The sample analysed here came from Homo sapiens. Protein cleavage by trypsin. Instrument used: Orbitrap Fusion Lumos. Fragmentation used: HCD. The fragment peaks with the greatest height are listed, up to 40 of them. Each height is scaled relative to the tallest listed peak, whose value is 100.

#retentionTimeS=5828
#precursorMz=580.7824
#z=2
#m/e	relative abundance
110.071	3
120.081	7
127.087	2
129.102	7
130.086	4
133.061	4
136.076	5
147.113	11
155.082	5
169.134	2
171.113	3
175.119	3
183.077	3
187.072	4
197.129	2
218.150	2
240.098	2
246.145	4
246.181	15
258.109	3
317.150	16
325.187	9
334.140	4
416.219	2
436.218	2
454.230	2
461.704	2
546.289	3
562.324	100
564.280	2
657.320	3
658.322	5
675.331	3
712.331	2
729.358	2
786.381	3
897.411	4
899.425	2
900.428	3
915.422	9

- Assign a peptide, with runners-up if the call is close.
  QEPVQFGEIGG 99%

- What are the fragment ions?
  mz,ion
120.081,immonium F
133.061,y2
240.098,b2-18
246.145,y3
258.109,b2
436.218,b4-18
454.230,b4
564.280,b5-18
712.331,b6-17
729.358,b6
786.381,b7
897.411,b8-18
915.422,b8

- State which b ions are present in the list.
  b2, b4, b6, b7 and b8.